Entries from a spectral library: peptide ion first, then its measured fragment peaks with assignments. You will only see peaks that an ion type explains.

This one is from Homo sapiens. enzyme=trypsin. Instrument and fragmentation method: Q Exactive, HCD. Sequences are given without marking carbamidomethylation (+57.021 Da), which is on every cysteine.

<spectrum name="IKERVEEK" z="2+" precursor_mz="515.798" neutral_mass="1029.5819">
<ms2>
  <Peak mz="129.10" intensity="100" ann="y1-H2O"/>
  <Peak mz="130.09" intensity="20" ann="y1-NH3"/>
  <Peak mz="147.11" intensity="28" ann="y1"/>
  <Peak mz="242.19" intensity="4" ann="b2"/>
  <Peak mz="258.14" intensity="26" ann="y2-H2O"/>
  <Peak mz="276.15" intensity="21" ann="y2"/>
  <Peak mz="387.19" intensity="3" ann="y3-H2O"/>
  <Peak mz="442.74" intensity="5" ann="b7^2"/>
  <Peak mz="450.25" intensity="9" ann="y7-H2O^2"/>
  <Peak mz="450.74" intensity="8" ann="y7-NH3^2"/>
  <Peak mz="459.26" intensity="44" ann="y7^2"/>
  <Peak mz="506.79" intensity="11" ann="precursor-H2O^2"/>
  <Peak mz="507.29" intensity="11" ann="precursor-NH3^2"/>
  <Peak mz="527.33" intensity="6" ann="b4"/>
  <Peak mz="642.36" intensity="6" ann="y5-H2O"/>
  <Peak mz="660.37" intensity="11" ann="y5"/>
  <Peak mz="727.44" intensity="10" ann="a6"/>
  <Peak mz="755.44" intensity="46" ann="b6"/>
  <Peak mz="771.40" intensity="22" ann="y6-H2O"/>
  <Peak mz="789.41" intensity="69" ann="y6"/>
  <Peak mz="856.49" intensity="11" ann="a7"/>
  <Peak mz="884.48" intensity="39" ann="b7"/>
  <Peak mz="899.49" intensity="7" ann="y7-H2O"/>
  <Peak mz="917.50" intensity="38" ann="y7"/>
</ms2>
</spectrum>
Certainty: near certain, 99%

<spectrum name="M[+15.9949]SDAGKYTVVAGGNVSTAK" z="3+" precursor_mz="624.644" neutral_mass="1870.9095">
<ms2>
  <Peak mz="129.10" intensity="25" ann="y1-H2O"/>
  <Peak mz="136.08" intensity="13" ann="Imm-Y"/>
  <Peak mz="147.11" intensity="9" ann="y1"/>
  <Peak mz="235.07" intensity="11" ann="b2"/>
  <Peak mz="406.23" intensity="17" ann="y4"/>
  <Peak mz="426.68" intensity="11" ann="b8-H2O^2"/>
  <Peak mz="435.69" intensity="9" ann="b8^2"/>
  <Peak mz="476.22" intensity="12" ann="b9-H2O^2"/>
  <Peak mz="505.30" intensity="7" ann="y5"/>
  <Peak mz="676.37" intensity="13" ann="y7"/>
  <Peak mz="733.38" intensity="87" ann="y8"/>
  <Peak mz="804.42" intensity="100" ann="y9"/>
  <Peak mz="852.35" intensity="11" ann="b8-H2O"/>
  <Peak mz="870.36" intensity="21" ann="b8"/>
  <Peak mz="903.49" intensity="37" ann="y10"/>
  <Peak mz="951.43" intensity="12" ann="b9-H2O"/>
  <Peak mz="969.43" intensity="29" ann="b9"/>
</ms2>
</spectrum>
Certainty: near certain, 99%

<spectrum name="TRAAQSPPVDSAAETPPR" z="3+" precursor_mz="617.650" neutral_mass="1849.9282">
<ms2>
  <Peak mz="175.12" intensity="35" ann="y1"/>
  <Peak mz="185.09" intensity="13" ann="internal SP"/>
  <Peak mz="299.16" intensity="15" ann="b6-H2O^2"/>
  <Peak mz="347.68" intensity="22" ann="b7-H2O^2"/>
  <Peak mz="348.18" intensity="17" ann="b7-NH3^2"/>
  <Peak mz="352.20" intensity="15" ann="y3-NH3"/>
  <Peak mz="356.69" intensity="38" ann="b7^2"/>
  <Peak mz="369.22" intensity="44" ann="y3"/>
  <Peak mz="405.21" intensity="16" ann="b8^2"/>
  <Peak mz="409.21" intensity="29" ann="internal PPVD"/>
  <Peak mz="470.27" intensity="54" ann="y4"/>
  <Peak mz="528.29" intensity="26" ann="b5"/>
  <Peak mz="555.78" intensity="18" ann="b11^2"/>
  <Peak mz="587.32" intensity="23" ann="a6"/>
  <Peak mz="597.31" intensity="39" ann="b6-H2O"/>
  <Peak mz="599.31" intensity="52" ann="y5"/>
  <Peak mz="615.32" intensity="100" ann="b6"/>
  <Peak mz="670.35" intensity="79" ann="y6"/>
  <Peak mz="741.39" intensity="28" ann="y7"/>
  <Peak mz="828.42" intensity="33" ann="y8"/>
  <Peak mz="908.49" intensity="18" ann="b9"/>
  <Peak mz="943.44" intensity="66" ann="y9"/>
  <Peak mz="1023.52" intensity="19" ann="b10"/>
  <Peak mz="1042.51" intensity="12" ann="y10"/>
  <Peak mz="1139.57" intensity="36" ann="y11"/>
</ms2>
</spectrum>
Certainty: near certain, 99%

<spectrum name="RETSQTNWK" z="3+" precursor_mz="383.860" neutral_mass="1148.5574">
<ms2>
  <Peak mz="101.07" intensity="12" ann="Imm-Q"/>
  <Peak mz="112.09" intensity="13" ann="Imm-R-NH3"/>
  <Peak mz="129.10" intensity="100" ann="y1-H2O"/>
  <Peak mz="130.09" intensity="28" ann="y1-NH3"/>
  <Peak mz="147.11" intensity="36" ann="y1"/>
  <Peak mz="159.09" intensity="19" ann="Imm-W"/>
  <Peak mz="286.15" intensity="22" ann="b2"/>
  <Peak mz="333.19" intensity="19" ann="y2"/>
  <Peak mz="369.19" intensity="16" ann="b3-H2O"/>
  <Peak mz="387.20" intensity="27" ann="b3"/>
  <Peak mz="456.22" intensity="20" ann="b4-H2O"/>
  <Peak mz="474.23" intensity="17" ann="b4"/>
  <Peak mz="548.28" intensity="26" ann="y4"/>
  <Peak mz="659.31" intensity="16" ann="y5-NH3"/>
</ms2>
</spectrum>
Certainty: near certain, 99%